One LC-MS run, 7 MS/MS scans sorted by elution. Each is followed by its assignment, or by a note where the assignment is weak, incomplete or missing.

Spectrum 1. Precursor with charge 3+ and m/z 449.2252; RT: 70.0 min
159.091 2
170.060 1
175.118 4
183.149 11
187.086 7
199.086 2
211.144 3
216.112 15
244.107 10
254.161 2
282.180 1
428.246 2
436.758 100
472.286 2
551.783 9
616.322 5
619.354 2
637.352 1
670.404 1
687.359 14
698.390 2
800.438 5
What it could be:
  GWDDPRFPTVR (0.99)
Interpreted peaks: 159.091 = imm(W), 175.118 = y1, 216.112 = a2, 244.107 = b2, 254.161 = internal-PR, 428.246 = y7-NH3++, 436.758 = y7++, 472.286 = y4, 551.783 = y9++, 619.354 = y5

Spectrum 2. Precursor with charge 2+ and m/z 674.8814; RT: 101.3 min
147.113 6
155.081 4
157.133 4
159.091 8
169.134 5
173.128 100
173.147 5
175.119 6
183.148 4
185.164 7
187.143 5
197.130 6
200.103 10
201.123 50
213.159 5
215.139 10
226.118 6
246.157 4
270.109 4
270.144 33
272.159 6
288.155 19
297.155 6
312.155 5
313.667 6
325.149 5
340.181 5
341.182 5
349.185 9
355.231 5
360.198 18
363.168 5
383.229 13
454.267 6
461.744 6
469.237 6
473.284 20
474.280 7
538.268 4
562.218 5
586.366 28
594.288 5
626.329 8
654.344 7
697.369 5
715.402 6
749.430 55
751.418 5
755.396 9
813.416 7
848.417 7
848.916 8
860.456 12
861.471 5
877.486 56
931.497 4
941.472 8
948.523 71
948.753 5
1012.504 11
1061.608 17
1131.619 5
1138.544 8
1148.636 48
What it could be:
  SISLAQYLINAR (0.99)
Interpreted peaks: 173.128 = a2, 175.119 = y1, 200.103 = internal-AQ, 201.123 = b2, 246.157 = y2, 270.144 = b3-H2O, 272.159 = internal-SLA, 288.155 = b3, 360.198 = y3, 363.168 = internal-AQY, 383.229 = b4-H2O, 454.267 = b5-H2O, 473.284 = y4, 586.366 = y5, 749.430 = y6, 860.456 = y7-NH3, 877.486 = y7, 931.497 = y8-NH3, 948.523 = y8, 1061.608 = y9, 1131.619 = y10-NH3, 1148.636 = y10

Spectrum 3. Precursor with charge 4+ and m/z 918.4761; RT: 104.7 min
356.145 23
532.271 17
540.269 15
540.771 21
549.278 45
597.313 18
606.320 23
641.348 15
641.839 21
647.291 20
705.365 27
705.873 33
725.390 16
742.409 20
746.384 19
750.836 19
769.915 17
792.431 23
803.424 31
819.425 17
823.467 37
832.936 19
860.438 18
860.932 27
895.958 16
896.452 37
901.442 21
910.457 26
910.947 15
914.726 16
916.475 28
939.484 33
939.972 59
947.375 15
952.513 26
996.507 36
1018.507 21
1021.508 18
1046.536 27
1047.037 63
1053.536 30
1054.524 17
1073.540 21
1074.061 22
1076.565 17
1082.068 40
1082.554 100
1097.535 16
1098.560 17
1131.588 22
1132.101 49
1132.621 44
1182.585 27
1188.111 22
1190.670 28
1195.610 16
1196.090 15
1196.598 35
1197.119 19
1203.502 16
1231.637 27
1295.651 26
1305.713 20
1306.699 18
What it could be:
  QSKPVTTPEEIAQVATISAN[Deamidated]GDKDIGNIISDAMKK (0.75)
  QSKPVTTPEEIAQVATISANGDKDIGN[Deamidated]IISDAMKK (0.10)
Positional isomers that this scan does not fully resolve.
Interpreted peaks, assuming the first: 356.145 = internal-PEE, 540.269 = b10-H2O++, 540.771 = b10-NH3++, 549.278 = b10++, 597.313 = b11-NH3++, 641.348 = b12++, 705.365 = b13++, 705.873 = b13++ isotope, 725.390 = b7-NH3, 742.409 = b7, 746.384 = b14-NH3++, 792.431 = y7, 860.438 = y16++, 860.932 = y16++ isotope, 895.958 = y17++, 939.484 = y18++, 1046.536 = y20++, 1047.037 = y20++ isotope, 1053.536 = b21-H2O++, 1073.540 = y21-NH3++, 1076.565 = y10, 1082.068 = y21++, 1097.535 = b10, 1131.588 = y22++, 1195.610 = y23++

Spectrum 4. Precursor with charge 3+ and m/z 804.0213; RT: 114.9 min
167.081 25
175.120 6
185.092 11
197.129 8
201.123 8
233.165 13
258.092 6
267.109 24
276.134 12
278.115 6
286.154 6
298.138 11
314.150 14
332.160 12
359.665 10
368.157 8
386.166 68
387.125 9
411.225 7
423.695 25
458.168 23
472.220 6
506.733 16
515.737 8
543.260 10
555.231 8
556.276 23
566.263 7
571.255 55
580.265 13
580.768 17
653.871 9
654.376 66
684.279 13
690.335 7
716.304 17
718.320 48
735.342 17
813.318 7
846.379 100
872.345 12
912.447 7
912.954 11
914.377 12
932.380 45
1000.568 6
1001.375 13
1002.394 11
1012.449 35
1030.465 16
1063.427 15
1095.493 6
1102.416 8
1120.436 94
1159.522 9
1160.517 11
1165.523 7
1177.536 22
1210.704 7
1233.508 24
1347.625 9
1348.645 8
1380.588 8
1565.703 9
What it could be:
  C[Carbamidomethyl]PEALFQPSFLGMESC[Carbamidomethyl]GIHET (0.98)
Interpreted peaks: 167.081 = internal-PS-H2O, 185.092 = internal-PS, 258.092 = b2, 267.109 = internal-HE, 276.134 = internal-FQ, 298.138 = internal-PEA, 314.150 = internal-PSF-H2O, 332.160 = internal-PSF, 368.157 = y3-H2O, 386.166 = y3, 411.225 = internal-PEAL, 458.168 = b4, 543.260 = a5, 556.276 = y5, 571.255 = b5, 716.304 = y6, 718.320 = b6, 846.379 = b7, 914.377 = y8-H2O, 932.380 = y8, 1012.449 = y18++, 1030.465 = b9, 1063.427 = y9, 1102.416 = y10-H2O, 1120.436 = y10, 1159.522 = b10-H2O, 1160.517 = b10-NH3, 1177.536 = b10, 1233.508 = y11, 1347.625 = b12, 1380.588 = y12

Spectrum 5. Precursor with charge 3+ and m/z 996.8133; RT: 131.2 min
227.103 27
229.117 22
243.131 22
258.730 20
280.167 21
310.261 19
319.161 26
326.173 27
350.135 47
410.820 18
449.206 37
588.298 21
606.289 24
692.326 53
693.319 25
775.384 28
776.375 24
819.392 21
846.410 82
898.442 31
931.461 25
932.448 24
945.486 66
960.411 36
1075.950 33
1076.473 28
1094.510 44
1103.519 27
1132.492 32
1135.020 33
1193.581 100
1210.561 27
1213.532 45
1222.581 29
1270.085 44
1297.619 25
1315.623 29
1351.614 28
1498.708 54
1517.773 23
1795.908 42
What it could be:
  SKDQFPEVYVPTVFENYVADIEVDGK (0.90)
Interpreted peaks: 227.103 = internal-PE, 229.117 = internal-EV, 319.161 = y3, 326.173 = internal-PEV, 449.206 = internal-YVAD, 588.298 = b10-H2O++, 606.289 = b5, 775.384 = y7, 846.410 = y8, 898.442 = y16++, 931.461 = b8, 932.448 = b16-NH3++, 945.486 = y9, 1094.510 = b9, 1193.581 = b10, 1222.581 = y11, 1351.614 = y12, 1498.708 = y13, 1795.908 = y16

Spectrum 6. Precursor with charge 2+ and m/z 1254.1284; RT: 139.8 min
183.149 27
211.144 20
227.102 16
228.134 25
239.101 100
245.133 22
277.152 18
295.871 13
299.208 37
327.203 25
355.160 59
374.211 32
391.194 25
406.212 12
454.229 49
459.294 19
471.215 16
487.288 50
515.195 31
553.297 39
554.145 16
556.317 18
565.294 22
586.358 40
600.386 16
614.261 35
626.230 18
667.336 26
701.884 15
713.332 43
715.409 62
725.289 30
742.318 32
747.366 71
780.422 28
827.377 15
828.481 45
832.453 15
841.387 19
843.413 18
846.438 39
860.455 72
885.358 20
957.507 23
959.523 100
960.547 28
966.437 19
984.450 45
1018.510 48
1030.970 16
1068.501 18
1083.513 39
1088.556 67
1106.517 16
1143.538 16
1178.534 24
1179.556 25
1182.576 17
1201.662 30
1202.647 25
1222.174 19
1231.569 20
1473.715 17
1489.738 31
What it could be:
  LMEPIYLVEIQC[Carbamidomethyl]PEQVVGGIYG (0.90)
Interpreted peaks: 228.134 = internal-GGI, 239.101 = y2, 245.133 = b2, 327.203 = internal-QVV, 355.160 = internal-PEQ, 391.194 = y4-H2O, 454.229 = internal-PEQV, 487.288 = internal-PIYL, 553.297 = internal-PEQVV, 565.294 = y6, 586.358 = internal-PIYLV, 747.366 = b6, 860.455 = b7, 959.523 = b8, 1018.510 = y10, 1088.556 = b9, 1178.534 = y11, 1201.662 = b10, 1489.738 = b12

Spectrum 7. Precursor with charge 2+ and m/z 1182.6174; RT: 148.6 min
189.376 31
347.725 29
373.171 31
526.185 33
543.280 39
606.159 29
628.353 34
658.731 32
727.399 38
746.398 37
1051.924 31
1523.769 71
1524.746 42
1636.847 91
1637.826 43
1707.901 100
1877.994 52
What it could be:
  DSGILGLALDDFSITVLDIETR as its M+1 isotope (0.90)
Interpreted peaks: 373.171 = b4, 543.280 = b6, 727.399 = b8, 746.398 = y6, 1523.769 = y13, 1636.847 = y14, 1707.901 = y15, 1877.994 = y17

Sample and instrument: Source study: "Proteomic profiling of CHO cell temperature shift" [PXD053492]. Sample species: Cricetulus griseus. Experimental condition: strain: CHO-K1 (monoclonal antibody producing); material: cells; medium: SFM-II; treatment: 37 °C (no shift). Peptides were generated by digestion with trypsin. Instrument used: Orbitrap Eclipse. Fragmentation used: HCD.